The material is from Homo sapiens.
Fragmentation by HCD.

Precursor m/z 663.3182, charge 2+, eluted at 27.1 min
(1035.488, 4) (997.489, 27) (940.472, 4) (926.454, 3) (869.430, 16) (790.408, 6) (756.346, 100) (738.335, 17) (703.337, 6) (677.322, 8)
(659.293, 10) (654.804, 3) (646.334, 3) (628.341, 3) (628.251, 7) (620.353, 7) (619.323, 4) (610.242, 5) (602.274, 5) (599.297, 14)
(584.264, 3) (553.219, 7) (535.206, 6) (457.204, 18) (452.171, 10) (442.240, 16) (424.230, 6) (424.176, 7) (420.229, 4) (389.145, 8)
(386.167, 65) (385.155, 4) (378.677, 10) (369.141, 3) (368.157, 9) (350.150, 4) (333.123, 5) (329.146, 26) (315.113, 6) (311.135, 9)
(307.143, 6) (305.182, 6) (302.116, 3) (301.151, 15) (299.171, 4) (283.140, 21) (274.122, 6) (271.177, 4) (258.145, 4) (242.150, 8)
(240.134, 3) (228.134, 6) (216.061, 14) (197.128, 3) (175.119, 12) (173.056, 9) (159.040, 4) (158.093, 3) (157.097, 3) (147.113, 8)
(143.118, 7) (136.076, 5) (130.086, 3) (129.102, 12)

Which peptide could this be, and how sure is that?
(carb)-DGIGALPGC(cam)HTGK
Match probability: 99%

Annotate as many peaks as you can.
y1-H2O+ = 129.10, y1-NH3+ = 130.09, y1+ = 147.11, b1+ = 159.04, b2+ = 216.06, internal GIG = 228.13, internal IGA = 242.15, internal GIGA = 299.17, a3+ = 301.15, y3+ = 305.18, b3-H2O+ = 311.14, internal PGC(cam) = 315.11, b3+ = 329.15, b4-H2O+ = 368.16, y7++ = 378.68, b4+ = 386.17, y4-H2O+ = 424.23, y4+ = 442.24, internal PGC(cam)H = 452.17, b5+ = 457.20, internal PGC(cam)HT = 553.22, y5-H2O+ = 584.26, y5+ = 602.27, internal PGC(cam)HTG = 610.24, precursor-NH3++ = 654.80, y6+ = 659.29, y7-H2O+ = 738.34, y7+ = 756.35, y8+ = 869.43, y9+ = 940.47, y10+ = 997.49

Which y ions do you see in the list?
y1, y3, y4, y5, y6, y7, y8, y9 and y10.